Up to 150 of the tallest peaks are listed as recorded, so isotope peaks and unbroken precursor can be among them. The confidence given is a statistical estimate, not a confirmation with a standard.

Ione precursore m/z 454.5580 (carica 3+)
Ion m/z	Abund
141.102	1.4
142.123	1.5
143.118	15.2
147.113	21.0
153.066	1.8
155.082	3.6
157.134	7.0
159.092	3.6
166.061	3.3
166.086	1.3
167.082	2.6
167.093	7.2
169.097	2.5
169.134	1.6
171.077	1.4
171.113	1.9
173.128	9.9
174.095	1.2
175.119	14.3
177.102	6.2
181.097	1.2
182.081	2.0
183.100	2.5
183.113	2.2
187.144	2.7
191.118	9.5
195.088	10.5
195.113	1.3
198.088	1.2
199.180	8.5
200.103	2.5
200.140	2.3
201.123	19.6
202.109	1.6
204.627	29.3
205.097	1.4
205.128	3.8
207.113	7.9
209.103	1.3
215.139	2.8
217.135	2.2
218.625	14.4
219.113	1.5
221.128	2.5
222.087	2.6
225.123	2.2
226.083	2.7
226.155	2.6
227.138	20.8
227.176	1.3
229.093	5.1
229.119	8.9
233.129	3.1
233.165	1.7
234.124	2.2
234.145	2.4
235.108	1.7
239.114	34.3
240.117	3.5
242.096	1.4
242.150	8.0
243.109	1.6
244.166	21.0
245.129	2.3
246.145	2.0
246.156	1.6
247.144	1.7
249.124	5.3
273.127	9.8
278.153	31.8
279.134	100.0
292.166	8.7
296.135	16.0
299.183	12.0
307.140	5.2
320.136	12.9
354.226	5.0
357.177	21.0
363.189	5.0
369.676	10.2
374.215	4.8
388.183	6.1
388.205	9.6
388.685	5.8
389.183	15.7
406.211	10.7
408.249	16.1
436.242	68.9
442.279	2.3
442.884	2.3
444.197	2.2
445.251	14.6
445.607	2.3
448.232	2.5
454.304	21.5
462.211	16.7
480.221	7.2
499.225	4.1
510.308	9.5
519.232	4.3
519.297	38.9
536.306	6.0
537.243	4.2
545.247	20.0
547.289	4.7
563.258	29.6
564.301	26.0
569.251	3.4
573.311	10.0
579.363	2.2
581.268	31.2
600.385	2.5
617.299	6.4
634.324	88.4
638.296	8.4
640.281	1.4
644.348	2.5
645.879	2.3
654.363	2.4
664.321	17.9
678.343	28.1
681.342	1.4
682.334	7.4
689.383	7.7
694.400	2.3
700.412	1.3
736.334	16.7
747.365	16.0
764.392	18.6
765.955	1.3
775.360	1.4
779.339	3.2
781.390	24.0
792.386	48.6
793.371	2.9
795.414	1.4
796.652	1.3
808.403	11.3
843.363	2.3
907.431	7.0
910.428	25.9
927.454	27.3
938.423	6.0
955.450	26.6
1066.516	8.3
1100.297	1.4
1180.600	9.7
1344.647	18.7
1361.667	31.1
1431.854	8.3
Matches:
* THGPSTFDLQMK - highly likely
Mods: none; Calculated monoisotopic mass: 1360.6445 Da; Backbone bonds with an ion: 9 of 11; From protein: Zinc finger CCCH type containing 7B (Zc3h7b, F8VPP8); Position in protein: 684-695; Precursor neutral mass: 1360.652 Da; Stretches of unproven order: T1-H2, P4-S5
Explained peaks:
147.113,y1
278.153,y2
406.211,y3
519.297,y4
634.324,y5
781.390,y6
1066.516,y9
239.114,b2
296.135,b3
480.221,b5
581.268,b6
843.363,b8
389.183,y3-NH3
617.299,y5-NH3
462.211,b5-H2O
563.258,b6-H2O
357.177,internal DLQ
240.117,b2 isotope

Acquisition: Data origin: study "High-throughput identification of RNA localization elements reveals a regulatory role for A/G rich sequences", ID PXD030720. Source species: Mus musculus. Experimental condition: material: RNA pull-down eluate from differentiated neuronal cell lysate; extract: desthiobiotinylated RNA affinity purification. For digestion, trypsin was used. Instrument for these spectra: Q Exactive HF. Peaks come from MaxQuant's processed lists, in which most multiply charged fragments are given as 1+.